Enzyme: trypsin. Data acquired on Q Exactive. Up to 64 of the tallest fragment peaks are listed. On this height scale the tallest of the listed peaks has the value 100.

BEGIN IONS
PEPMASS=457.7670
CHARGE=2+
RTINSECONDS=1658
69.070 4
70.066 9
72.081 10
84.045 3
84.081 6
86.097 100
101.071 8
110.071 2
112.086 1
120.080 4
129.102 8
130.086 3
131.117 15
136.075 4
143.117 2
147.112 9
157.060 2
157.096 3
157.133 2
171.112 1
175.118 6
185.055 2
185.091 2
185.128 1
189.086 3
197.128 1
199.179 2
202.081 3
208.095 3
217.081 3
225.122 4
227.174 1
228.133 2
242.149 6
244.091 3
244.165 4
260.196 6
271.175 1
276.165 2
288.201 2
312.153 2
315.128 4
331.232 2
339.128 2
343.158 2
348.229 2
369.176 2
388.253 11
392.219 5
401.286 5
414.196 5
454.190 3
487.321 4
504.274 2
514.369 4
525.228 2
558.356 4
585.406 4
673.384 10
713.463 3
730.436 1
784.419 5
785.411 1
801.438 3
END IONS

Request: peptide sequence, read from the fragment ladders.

For the precursor at m/z 457.7670 in charge state 2+, the neutral mass is 913.519 Da.

y ladder, starting at 19.018 for water plus a proton, read from the C-terminus:
y1 147.112: +128.094 = K
y2 260.196: +113.084 = L/I
y3 331.232: +71.036 = A
y4 388.253: +57.021 = G
y5 487.321: +99.068 = V
y6 558.356: +71.035 = A
y7 673.384: +115.028 = D
y8 801.438: +128.054 = Q
Subtract the last y ion from the whole peptide (MH+): 113.09 = L/I

This spectrum was matched to IQDAVGALK, which has a computed mass of 913.523 Da. Telling L from I takes more than these masses.

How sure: near certain, 99%
Peaks accounted for:
ion	m/z
imm(V)	72.081
imm(Q-17)	84.045
imm(K-17)	84.081
imm(L/I)	86.097
imm(Q)	101.071
y1-18	129.102
y1-17	130.086
int. AV-28	143.117
y1	147.112
int. VG	157.096
int. AL-28	157.133
int. AV	171.112
int. AL	185.128
b2-17	225.122
int. AVG	228.133
b2	242.149
int. QD	244.091
y5^2	244.165
y2	260.196
int. QDA	315.128
y3	331.232
int. DAVG	343.158
y4	388.253
y8-18^2	392.219
int. QDAV	414.196
y5	487.321
y6	558.356
y7	673.384
y8-17	784.419
y8	801.438